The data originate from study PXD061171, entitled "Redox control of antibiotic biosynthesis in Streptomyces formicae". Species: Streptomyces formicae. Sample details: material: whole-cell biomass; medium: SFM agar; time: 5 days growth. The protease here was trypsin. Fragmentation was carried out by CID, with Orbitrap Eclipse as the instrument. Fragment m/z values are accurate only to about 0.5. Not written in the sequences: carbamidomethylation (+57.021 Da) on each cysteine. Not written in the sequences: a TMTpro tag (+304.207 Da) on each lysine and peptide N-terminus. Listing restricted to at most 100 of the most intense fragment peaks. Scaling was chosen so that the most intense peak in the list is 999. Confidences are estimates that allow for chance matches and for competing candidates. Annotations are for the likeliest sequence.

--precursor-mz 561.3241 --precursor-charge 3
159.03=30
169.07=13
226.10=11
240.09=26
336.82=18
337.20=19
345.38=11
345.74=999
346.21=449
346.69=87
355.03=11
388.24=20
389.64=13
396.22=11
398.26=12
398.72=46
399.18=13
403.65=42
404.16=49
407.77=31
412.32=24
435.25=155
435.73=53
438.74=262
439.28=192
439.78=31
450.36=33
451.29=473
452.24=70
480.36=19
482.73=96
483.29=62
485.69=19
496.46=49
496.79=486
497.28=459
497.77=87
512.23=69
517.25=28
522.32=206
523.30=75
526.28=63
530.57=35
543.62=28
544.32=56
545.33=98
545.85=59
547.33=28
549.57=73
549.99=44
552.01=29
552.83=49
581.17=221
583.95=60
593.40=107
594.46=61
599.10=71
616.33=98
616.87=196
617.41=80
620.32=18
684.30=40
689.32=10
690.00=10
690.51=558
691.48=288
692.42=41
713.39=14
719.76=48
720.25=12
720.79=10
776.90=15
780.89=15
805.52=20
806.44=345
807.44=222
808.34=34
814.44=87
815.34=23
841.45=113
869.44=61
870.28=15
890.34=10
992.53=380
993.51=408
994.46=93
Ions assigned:
- imm(W), 159.03
- y4^2, 345.74
- y5^2, 438.74
- y1, 451.29
- y1 M+1, 452.24
- b5^2, 496.79
- y2, 522.32
- y2 M+1, 523.30
- b6^2, 545.33
- b7^2 or b2, 581.17
- y3, 593.40
- b8^2, 616.33
- y4, 690.51
- y4 M+1, 691.48
- b4, 806.44
- b4 M+1, 807.44
- b5, 992.53
Putative peptide: EFPQWPAAK
Confidence in the match: confident, 99%
Mods: only the fixed ones
Chemical formula: C68[13C]14H122N14[15N]4O19
Error: +1.2 ppm
Share of listed intensity explained: 53%
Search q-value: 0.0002
Protein match: ABC transporter (Iron.B12.siderophore.hemin), periplasmic substrate-binding component (KY5_0613c, A0A291Q1L7)
Location: 308-316
Species: Streptomyces formicae
Precursor neutral mass: 1680.950 Da